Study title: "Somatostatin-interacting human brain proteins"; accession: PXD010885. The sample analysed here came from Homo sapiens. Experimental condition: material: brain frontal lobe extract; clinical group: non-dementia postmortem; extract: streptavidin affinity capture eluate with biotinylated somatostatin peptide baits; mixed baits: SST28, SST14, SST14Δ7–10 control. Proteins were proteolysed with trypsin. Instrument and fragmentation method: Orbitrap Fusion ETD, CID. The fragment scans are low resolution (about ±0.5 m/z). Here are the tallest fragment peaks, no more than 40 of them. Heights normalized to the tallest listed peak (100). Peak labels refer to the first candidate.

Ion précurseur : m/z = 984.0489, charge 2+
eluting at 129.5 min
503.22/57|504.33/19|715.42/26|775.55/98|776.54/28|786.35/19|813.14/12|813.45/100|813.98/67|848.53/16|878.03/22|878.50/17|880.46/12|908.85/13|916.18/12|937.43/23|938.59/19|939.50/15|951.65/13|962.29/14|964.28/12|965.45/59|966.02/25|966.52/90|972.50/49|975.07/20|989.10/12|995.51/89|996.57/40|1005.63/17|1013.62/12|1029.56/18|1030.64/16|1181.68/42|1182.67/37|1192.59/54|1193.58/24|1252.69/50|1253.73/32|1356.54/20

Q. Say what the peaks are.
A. 775.55 (y4); 938.59 (y5); 995.51 (y6); 1181.68 (y7); 1252.69 (y8); 813.45 (y11^2); 878.03 (y12^2); 715.42 (b6); 786.35 (b7); 972.50 (b8); 1029.56 (b9); 1192.59 (b10); 975.07 (p-H2O^2); 776.54 (y4+i); 996.57 (y6+i); 1182.67 (y7+i); 1193.58 (b10+i); 1253.73 (y8+i)

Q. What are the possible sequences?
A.
1. IVEPYIAWGYPNLK[+304.2054] (confidence 99%)

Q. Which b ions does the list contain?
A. b6, b7, b8, b9 and b10.